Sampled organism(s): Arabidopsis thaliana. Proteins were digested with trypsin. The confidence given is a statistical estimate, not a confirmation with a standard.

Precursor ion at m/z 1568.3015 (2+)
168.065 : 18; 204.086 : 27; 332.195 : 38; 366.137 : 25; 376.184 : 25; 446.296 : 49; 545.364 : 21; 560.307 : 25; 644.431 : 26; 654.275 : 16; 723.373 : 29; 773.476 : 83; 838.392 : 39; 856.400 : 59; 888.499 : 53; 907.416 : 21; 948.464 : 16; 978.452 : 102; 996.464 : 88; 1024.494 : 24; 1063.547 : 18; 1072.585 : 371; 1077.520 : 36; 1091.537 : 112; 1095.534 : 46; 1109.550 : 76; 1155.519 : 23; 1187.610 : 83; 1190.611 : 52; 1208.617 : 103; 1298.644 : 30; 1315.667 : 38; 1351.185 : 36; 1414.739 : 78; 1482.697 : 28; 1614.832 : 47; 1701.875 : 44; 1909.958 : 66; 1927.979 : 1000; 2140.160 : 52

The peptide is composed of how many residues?
29 residues in total.

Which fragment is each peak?
y4+ = 446.296, y5+ = 545.364, y6+ = 644.431, y7+ = 773.476, y8+ = 888.499, y10+ = 1072.585, y11+ = 1187.610, y12+ = 1315.667, y13+ = 1414.739, y16+ = 1701.875, y18+ = 1927.979, b3+ = 332.195, b5+ = 560.307, b6+ = 723.373, b7+ = 838.392, b9+ = 996.464, b10+ = 1109.550, b11+ = 1208.617, y12-NH3+ = 1298.644, y18-H2O+ = 1909.958, b9-H2O+ = 978.452, b10-H2O+ = 1091.537, b11-H2O+ = 1190.611, internal FLD = 376.184

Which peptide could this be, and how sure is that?
* AIFLDYDGTLVPESSIVQDPSN(+0.98)EVVSVLK (0.99)

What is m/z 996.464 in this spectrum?
m/z 996.464 is identified as b9+, representing the first 9 residues (AIFLDYDGT), charge 1+.

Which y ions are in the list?
y4, y5, y6, y7, y8, y10, y11, y12, y13, y16 and y18.

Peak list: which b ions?
b3, b5, b6, b7, b9, b10 and b11.

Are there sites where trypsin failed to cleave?
No missed cleavages.